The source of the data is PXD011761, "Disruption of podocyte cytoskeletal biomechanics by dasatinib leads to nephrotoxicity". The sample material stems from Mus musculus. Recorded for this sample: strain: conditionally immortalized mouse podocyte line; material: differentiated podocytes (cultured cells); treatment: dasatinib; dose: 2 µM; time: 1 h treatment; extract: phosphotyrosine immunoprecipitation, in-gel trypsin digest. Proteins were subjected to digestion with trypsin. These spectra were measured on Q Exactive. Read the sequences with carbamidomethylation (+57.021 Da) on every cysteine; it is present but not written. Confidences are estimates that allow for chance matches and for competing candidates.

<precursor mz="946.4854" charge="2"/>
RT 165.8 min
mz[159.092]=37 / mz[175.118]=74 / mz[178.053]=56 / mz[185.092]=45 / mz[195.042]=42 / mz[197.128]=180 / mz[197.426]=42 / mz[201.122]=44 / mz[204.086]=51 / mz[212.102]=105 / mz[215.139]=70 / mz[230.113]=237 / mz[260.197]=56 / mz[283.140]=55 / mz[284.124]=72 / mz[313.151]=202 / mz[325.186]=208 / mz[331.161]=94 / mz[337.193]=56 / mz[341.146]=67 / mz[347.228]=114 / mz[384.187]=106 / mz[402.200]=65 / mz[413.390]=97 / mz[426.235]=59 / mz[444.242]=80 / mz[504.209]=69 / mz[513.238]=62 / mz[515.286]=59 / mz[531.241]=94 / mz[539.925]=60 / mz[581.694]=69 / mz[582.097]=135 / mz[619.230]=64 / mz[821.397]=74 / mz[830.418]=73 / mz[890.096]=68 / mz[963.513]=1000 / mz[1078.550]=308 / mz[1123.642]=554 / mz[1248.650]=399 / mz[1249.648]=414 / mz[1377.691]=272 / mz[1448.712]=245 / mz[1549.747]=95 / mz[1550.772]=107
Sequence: ITQTAEGLDPENYLSIK - very high, 99%
PTMs: none | Monoisotopic mass: 1890.9575 Da | Precursor error: -0.6 ppm | Matched intensity: 69% | Bonds covered: 9 of 16 | Observed mass: 1890.956 Da | Order taken from the database: I1-T2, G7-L8, P10-L14, I16-K17
Identified fragments:
y8 963.513
y11 M+1 1249.648
y11 1248.650
y9 1078.550
y12 1377.691
y13 1448.712
TQ internal 230.113
b3-H2O 325.186
TQT-H2O internal 313.151
b2-H2O 197.128
y3 347.228
TQ-H2O internal 212.102
y14 1549.747
TQT internal 331.161
b4 444.242
y15-H2O 2+ 830.418
b2 215.139
PENY internal 504.209
PEN internal 341.146
TQTA internal 402.200
b4-H2O 426.235
b5 515.286
y2 260.197
LS internal 201.122